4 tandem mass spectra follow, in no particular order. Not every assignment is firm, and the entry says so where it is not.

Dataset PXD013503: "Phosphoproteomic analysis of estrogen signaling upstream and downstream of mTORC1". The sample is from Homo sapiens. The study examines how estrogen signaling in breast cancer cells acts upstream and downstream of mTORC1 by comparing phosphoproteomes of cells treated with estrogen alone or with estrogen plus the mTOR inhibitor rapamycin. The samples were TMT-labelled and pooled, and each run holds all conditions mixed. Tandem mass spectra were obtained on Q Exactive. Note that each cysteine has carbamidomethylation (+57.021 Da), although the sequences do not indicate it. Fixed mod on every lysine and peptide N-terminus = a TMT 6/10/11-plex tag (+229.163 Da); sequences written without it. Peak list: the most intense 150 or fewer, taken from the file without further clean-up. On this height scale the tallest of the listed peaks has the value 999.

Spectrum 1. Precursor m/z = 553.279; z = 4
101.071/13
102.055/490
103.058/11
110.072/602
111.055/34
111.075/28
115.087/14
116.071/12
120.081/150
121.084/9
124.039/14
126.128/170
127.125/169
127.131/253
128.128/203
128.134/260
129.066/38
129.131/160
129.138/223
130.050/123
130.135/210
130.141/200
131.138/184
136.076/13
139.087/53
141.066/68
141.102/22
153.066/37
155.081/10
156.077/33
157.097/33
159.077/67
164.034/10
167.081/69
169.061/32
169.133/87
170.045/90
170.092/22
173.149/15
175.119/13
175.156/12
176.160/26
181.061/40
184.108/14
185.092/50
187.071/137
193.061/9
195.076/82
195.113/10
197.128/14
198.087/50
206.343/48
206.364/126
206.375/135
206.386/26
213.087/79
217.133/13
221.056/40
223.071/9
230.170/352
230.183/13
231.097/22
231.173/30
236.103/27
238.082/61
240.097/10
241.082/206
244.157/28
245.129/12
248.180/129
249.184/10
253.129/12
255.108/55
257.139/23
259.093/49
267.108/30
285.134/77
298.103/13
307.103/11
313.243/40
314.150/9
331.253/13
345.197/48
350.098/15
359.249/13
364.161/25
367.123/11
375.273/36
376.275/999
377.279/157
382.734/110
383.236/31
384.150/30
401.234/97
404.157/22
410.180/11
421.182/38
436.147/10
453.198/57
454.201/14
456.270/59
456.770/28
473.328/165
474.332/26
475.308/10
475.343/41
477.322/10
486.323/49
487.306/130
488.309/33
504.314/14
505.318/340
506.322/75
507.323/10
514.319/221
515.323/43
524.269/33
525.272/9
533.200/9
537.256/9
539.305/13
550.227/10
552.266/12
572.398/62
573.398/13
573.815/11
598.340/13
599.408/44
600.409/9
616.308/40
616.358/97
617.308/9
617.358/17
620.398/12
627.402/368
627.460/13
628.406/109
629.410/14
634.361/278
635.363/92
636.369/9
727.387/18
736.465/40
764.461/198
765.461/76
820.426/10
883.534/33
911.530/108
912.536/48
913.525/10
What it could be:
1. GNLLHFPS[Phospho]SQGEEEK, probability 75%
2. GNLLHFPSS[Phospho]QGEEEK, probability 20%
Source protein: TP53-binding protein 1 (TP53BP1, Q12888); Residues: 1060-1074; Protein's organism: Homo sapiens
Fragment annotation for the first candidate: 376.28 [y1], 505.32 [y2], 634.36 [y3], 820.43 [y5], 401.23 [b2], 514.32 [b3], 627.40 [b4], 764.46 [b5], 382.73 [b5 2+], 911.53 [b6], 456.27 [b6 2+], 359.25 [y1-NH3], 487.31 [y2-H2O], 244.16 [y2-H2O 2+], 616.36 [y3-H2O], 539.31 [b8-H3PO4 2+], 486.32 [a3], 599.41 [a4], 736.47 [a5], 883.53 [a6], 159.08 [internal-GE-CO], 169.06 [internal-GE-H2O], 187.07 [internal-GE], 217.13 [internal-FP-CO], 231.10 [internal-EE-CO], 241.08 [internal-EE-H2O], 245.13 [internal-FP], 257.14 [internal-HF-CO], 259.09 [internal-EE], 285.13 [internal-HF], 101.07 [Q immonium], 102.06 [E immonium], 110.07 [H immonium], 120.08 [F immonium], 230.17 [whole tag], 126.13 [reporter ion], 127.13 [reporter ion], 127.13 [reporter ion], 128.13 [reporter ion], 128.13 [reporter ion], 129.13 [reporter ion], 129.14 [reporter ion], 130.14 [reporter ion], 130.14 [reporter ion], 131.14 [reporter ion], 103.06 [E immonium isotope], 111.08 [H immonium isotope], 121.08 [F immonium isotope], 231.17 [whole tag isotope], 377.28 [y1 isotope], 383.24 [b5 2+ isotope], 456.77 [b6 2+ isotope], 488.31 [y2-H2O isotope], 506.32 [y2 isotope], 507.32 [y2 2nd isotope], 515.32 [b3 isotope], 600.41 [a4 isotope], 617.36 [y3-H2O isotope], 628.41 [b4 isotope], 629.41 [b4 2nd isotope], 635.36 [y3 isotope], 636.37 [y3 2nd isotope], 765.46 [b5 isotope], 912.54 [b6 isotope], 913.53 [b6 2nd isotope]

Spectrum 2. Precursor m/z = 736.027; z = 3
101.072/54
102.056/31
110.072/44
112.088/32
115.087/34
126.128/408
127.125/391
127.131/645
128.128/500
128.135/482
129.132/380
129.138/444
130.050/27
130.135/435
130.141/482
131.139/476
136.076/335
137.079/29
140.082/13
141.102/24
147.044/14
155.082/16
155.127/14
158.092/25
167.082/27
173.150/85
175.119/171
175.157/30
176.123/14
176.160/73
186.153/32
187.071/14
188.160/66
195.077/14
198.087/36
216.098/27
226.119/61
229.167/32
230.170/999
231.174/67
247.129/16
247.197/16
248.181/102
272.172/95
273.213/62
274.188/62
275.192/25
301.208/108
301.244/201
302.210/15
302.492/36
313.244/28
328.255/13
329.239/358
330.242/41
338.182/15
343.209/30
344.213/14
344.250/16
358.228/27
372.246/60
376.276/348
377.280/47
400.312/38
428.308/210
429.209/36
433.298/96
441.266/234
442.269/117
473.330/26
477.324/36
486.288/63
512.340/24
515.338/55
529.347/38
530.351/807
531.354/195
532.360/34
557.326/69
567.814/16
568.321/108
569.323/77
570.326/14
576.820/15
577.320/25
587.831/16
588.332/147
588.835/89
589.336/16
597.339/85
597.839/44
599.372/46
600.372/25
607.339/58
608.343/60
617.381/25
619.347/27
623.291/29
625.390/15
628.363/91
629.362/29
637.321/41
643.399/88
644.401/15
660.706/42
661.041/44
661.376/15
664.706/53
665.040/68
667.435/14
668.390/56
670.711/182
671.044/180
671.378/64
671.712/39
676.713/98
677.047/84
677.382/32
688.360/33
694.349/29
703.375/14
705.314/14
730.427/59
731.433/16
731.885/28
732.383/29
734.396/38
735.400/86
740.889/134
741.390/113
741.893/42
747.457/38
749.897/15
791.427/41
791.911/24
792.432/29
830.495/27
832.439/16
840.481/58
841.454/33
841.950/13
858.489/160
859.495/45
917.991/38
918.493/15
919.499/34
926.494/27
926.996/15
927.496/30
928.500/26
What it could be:
1. VVSQSQPGSRSS[Phospho]S[Phospho]PGK, probability 25%
2. VVSQSQPGS[Phospho]RSSS[Phospho]PGK, probability 25%
3. VVSQSQPGSRS[Phospho]SS[Phospho]PGK, probability 15%
4. VVSQSQPGS[Phospho]RSS[Phospho]SPGK, probability 15%
Fragment annotation for the first candidate: 376.28 [y1], 433.30 [y2], 530.35 [y3], 329.24 [b1], 428.31 [b2], 515.34 [b3], 643.40 [b4], 730.43 [b5], 858.49 [b6], 512.34 [y3-H2O], 599.37 [y4-H3PO4], 625.39 [b4-H2O], 840.48 [b6-H2O], 619.35 [b10-H2O 2+], 301.24 [a1], 400.31 [a2], 830.50 [a6], 703.38 [parent-H3PO4 3+], 101.07 [Q immonium], 112.09 [R-NH3 immonium], 230.17 [whole tag], 126.13 [reporter ion], 127.13 [reporter ion], 127.13 [reporter ion], 128.13 [reporter ion], 128.14 [reporter ion], 129.13 [reporter ion], 129.14 [reporter ion], 130.14 [reporter ion], 130.14 [reporter ion], 131.14 [reporter ion], 231.17 [whole tag isotope], 330.24 [b1 isotope], 377.28 [y1 isotope], 531.35 [y3 isotope], 532.36 [y3 2nd isotope], 600.37 [y4-H3PO4 isotope], 644.40 [b4 isotope], 731.43 [b5 isotope], 859.50 [b6 isotope]

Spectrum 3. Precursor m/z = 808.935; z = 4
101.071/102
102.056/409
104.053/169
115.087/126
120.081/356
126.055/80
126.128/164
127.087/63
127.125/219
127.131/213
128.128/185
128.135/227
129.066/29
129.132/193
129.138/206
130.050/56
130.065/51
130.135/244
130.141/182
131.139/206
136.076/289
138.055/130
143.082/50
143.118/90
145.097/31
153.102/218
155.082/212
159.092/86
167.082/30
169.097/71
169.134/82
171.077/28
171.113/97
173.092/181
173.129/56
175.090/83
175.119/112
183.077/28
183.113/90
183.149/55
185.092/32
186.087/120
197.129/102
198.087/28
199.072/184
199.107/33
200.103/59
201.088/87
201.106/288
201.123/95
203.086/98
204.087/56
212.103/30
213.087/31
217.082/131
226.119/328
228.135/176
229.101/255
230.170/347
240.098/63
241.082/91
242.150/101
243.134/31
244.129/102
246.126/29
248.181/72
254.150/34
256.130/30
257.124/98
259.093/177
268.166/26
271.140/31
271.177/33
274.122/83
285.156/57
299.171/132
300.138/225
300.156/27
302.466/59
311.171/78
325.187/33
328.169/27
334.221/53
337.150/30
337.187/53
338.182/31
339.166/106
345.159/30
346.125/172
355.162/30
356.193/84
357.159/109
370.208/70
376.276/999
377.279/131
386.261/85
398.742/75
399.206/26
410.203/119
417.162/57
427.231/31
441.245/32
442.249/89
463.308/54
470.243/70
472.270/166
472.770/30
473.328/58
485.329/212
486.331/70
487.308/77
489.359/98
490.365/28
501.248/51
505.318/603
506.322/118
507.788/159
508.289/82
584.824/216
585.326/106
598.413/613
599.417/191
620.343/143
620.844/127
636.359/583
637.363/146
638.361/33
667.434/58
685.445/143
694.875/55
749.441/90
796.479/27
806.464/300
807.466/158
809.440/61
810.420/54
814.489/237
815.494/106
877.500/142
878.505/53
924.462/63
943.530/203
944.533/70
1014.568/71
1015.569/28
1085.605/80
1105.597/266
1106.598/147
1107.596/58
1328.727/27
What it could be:
1. GVVISEEAATAAVQGAVAMAAPMAGLMEK as its M+1 isotope, probability 98%
Cleavages seen: 16 of 28; Source protein: (E3-independent) E2 ubiquitin-conjugating enzyme (UBE2O, Q9C0C9); Residues: 773-801; Protein's organism: Homo sapiens
Fragment annotation: 376.28 [y1], 505.32 [y2], 636.36 [y3], 749.44 [y4], 806.46 [y5], 877.50 [y6], 1105.60 [y8], 386.26 [b2], 485.33 [b3], 598.41 [b4], 685.45 [b5], 814.49 [b6], 943.53 [b7], 1014.57 [b8], 1085.61 [b9], 1328.73 [b12], 487.31 [y2-H2O], 667.43 [b5-H2O], 796.48 [b6-H2O], 226.12 [internal-AAT-H2O], 228.14 [internal-GAV], 242.15 [internal-AAV], 244.13 [internal-AAT], 257.12 [internal-QGA], 274.12 [internal-AMA], 285.16 [internal-VQG], 299.17 [internal-AVQ], 300.14 [internal-APM], 345.16 [internal-AMAA], 346.13 [internal-SEE], 356.19 [internal-AVQG], 357.16 [internal-PMAG], 370.21 [internal-AAVQ], 417.16 [internal-SEEA], 470.24 [internal-PMAGL], 101.07 [Q immonium], 102.06 [E immonium], 104.05 [M immonium], 230.17 [whole tag], 126.13 [reporter ion], 127.13 [reporter ion], 127.13 [reporter ion], 128.13 [reporter ion], 128.14 [reporter ion], 129.13 [reporter ion], 129.14 [reporter ion], 130.14 [reporter ion], 130.14 [reporter ion], 131.14 [reporter ion], 377.28 [y1 isotope], 486.33 [b3 isotope], 506.32 [y2 isotope], 599.42 [b4 isotope], 637.36 [y3 isotope], 638.36 [y3 2nd isotope], 807.47 [y5 isotope], 815.49 [b6 isotope], 878.51 [y6 isotope], 944.53 [b7 isotope], 1015.57 [b8 isotope], 1106.60 [y8 isotope], 1107.60 [y8 2nd isotope]

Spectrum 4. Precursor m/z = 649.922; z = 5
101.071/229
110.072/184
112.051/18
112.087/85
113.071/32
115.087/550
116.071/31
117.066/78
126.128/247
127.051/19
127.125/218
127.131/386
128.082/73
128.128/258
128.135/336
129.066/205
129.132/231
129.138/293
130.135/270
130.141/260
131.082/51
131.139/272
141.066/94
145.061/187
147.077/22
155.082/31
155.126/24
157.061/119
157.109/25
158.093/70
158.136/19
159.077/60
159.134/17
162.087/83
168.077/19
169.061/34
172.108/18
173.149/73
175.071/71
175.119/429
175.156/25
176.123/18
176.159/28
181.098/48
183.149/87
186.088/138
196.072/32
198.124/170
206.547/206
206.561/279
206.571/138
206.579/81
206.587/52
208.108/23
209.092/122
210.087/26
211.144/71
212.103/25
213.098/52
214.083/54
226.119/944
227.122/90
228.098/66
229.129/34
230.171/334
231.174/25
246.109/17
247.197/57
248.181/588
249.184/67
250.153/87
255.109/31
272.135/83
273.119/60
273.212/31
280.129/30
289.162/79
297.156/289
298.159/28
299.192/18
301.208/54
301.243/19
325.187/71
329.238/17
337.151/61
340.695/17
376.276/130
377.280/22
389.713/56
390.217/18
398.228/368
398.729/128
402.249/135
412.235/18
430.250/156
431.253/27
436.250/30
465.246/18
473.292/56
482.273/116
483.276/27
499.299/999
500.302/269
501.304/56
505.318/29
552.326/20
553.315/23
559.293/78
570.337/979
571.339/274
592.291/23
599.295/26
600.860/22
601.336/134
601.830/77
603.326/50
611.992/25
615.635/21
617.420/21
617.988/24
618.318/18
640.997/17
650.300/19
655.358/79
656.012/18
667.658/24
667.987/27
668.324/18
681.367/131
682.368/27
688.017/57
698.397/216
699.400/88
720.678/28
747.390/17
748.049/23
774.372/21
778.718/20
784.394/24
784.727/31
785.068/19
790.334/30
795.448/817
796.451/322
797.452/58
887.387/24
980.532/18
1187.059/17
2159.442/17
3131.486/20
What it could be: not identified